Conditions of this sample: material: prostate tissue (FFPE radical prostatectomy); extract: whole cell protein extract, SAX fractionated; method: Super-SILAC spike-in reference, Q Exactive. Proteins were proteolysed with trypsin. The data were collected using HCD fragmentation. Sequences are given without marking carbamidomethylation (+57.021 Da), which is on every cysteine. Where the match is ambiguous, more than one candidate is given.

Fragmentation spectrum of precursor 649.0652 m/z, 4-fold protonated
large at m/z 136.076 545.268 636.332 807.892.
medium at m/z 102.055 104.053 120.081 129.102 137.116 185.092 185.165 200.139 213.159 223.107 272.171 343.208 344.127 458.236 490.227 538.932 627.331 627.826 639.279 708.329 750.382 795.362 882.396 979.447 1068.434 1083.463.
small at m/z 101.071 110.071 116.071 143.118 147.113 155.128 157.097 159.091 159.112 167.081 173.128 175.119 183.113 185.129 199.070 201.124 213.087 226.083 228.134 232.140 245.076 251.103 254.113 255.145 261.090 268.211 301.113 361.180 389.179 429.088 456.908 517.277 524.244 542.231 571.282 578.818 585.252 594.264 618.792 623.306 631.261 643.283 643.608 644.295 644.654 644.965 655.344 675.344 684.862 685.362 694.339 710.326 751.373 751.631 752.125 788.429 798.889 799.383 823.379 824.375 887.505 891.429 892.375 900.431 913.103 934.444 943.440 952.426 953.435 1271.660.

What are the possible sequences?
KAVSRKDEELDPMDPSSYSDAPR
Confidence: 99%

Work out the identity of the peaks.
102.055 imm E; 104.053 imm M; 136.076 imm Y; 157.097 internal-PS-CO; 167.081 internal-PS-H2O; 175.119 y1; 183.113 b2-NH3; 185.092 internal-PS; 200.139 b2; 213.087 internal-DP; 223.107 internal-SY-CO; 245.076 internal-DE; 251.103 internal-SY; 255.145 y2-NH3; 272.171 y2; 343.208 y3; 344.127 internal-DPM; 389.179 y7-H2O++; 456.908 b12+++; 458.236 y4; 490.227 y9++; 538.932 b14+++; 545.268 y5; 571.282 b15+++; 578.818 b10++; 627.331 b11-H2O++; 636.332 b11++; 684.862 b12++; 685.362 b12++ iso1; 708.329 y6; 750.382 b13++; 795.362 y7; 798.889 b14-H2O++; 799.383 b14-NH3++; 807.892 b14++; 882.396 y8; 891.429 b16-NH3++; 934.444 b17-H2O++; 979.447 y9; 1271.660 b11